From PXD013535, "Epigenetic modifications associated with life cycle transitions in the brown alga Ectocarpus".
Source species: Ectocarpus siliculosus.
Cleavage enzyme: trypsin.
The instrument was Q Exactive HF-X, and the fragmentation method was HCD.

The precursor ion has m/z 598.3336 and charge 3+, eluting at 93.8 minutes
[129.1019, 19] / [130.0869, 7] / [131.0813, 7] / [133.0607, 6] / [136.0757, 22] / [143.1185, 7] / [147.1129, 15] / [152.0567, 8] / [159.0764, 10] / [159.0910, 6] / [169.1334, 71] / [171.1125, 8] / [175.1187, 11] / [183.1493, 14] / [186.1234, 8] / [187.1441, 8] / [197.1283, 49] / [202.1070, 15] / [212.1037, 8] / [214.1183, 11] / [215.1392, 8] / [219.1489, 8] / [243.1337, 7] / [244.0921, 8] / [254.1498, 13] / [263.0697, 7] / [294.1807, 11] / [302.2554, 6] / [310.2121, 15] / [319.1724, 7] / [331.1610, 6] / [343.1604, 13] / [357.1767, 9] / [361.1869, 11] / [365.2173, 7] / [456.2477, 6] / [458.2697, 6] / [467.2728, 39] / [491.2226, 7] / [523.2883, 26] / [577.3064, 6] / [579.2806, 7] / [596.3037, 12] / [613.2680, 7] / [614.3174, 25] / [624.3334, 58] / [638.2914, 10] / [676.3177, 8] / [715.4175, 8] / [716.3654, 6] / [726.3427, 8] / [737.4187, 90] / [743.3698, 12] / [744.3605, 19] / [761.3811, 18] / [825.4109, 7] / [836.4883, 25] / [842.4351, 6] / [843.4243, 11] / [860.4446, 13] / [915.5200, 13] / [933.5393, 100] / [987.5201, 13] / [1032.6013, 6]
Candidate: GTLENVFVPVLTGTAFK
ID confidence: 99%
Competing matches: none
Chemical formula: C84H133N19O24 | Monoisotopic mass: 1791.9771 Da | Precursor mass error: +1.0 ppm | Cleavages seen: 11 of 16 | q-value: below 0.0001 | From protein: Elongation factor G, mitochondrial (PEFG, D8LFY4) | Position in protein: 321-337 | Measured neutral mass: 1791.979 Da
Explained peaks:
- y1-H2O, 129.10
- y1-NH3, 130.09
- a2, 131.08
- y1, 147.11
- b2, 159.08
- internal-VP-CO, 169.13
- internal-NV-CO, 186.12
- internal-TL-CO, 187.14
- internal-VP, 197.13
- internal-NV, 214.12
- internal-TL, 215.14
- internal-LE, 243.13
- internal-EN, 244.09
- b3-H2O, 254.15
- y2, 294.18
- internal-PVL, 310.21
- internal-TGTA, 331.16
- internal-ENV, 343.16
- internal-LEN, 357.18
- internal-NVF, 361.19
- y3, 365.22
- internal-LENV, 456.25
- y9-H2O 2+, 458.27
- y9 2+, 467.27
- y5, 523.29
- b6-H2O, 596.30
- b6, 614.32
- y6, 624.33
- y7, 737.42
- b7-H2O, 743.37
- b7-NH3, 744.36
- b7, 761.38
- y8, 836.49
- b8-H2O, 842.44
- b8-NH3, 843.42
- b8, 860.44
- y9-H2O, 915.52
- y9, 933.54
- y10, 1032.60